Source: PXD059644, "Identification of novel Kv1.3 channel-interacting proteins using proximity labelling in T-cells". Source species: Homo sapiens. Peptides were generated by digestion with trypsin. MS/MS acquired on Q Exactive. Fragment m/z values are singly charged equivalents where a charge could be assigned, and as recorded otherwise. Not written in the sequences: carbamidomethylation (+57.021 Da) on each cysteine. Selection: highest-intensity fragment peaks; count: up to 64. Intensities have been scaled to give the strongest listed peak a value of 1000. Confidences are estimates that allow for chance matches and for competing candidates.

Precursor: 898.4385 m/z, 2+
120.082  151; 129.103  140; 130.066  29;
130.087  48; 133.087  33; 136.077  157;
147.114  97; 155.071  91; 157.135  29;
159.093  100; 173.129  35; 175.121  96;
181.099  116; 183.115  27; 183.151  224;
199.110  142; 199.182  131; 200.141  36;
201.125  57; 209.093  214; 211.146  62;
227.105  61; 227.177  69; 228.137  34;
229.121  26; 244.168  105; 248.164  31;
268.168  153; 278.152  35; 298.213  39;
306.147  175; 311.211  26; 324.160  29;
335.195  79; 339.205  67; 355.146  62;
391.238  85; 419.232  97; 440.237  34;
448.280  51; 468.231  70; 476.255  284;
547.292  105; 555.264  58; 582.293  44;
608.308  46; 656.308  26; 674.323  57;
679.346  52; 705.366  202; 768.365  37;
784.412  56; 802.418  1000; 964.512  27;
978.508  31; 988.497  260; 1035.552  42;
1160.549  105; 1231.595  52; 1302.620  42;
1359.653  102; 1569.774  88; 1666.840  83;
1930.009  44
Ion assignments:
y1 147.114
y2 248.164
y3 335.195
y4 448.280
y5 608.308
y6 705.366
y7 802.418
y8 988.497
y10 1160.549
y11 1231.595
y12 1302.620
y13 1359.653
y15 1569.774
y16 1666.840
b2 227.105
b3 324.160
y1-H2O 129.103
y1-NH3 130.087
y7-H2O 784.412
b2-H2O 209.093
b3-H2O 306.147
b4-H2O 419.232
b5-H2O 476.255
b6-H2O 547.292
a2 199.110
int. LS-CO 173.129
int. LS-H2O 183.115
int. PL-CO 183.151
int. LS 201.125
int. PL 211.146
int. PLG 268.168
int. PLGA 339.205
int. PPC 355.146
int. PPCL 468.231
int. PPCLS 555.264
int. PPCLST 656.308
Imm-W 159.093
Call: EPPLGAAGDWPPCLSTK, probability 0.99
PTMs: only the fixed ones
Formula: C80H122N20O25S
Calculated mass: 1794.8611 Da
Share of listed intensity explained: 73%
Backbone bonds with an ion: 15 of 16
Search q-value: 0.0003
From protein: Microtubule-associated protein 1A (MAP1A, P78559)
Protein positions: 1987-2003
Neutral mass: 1794.862 Da
Order taken from the database: G8-D9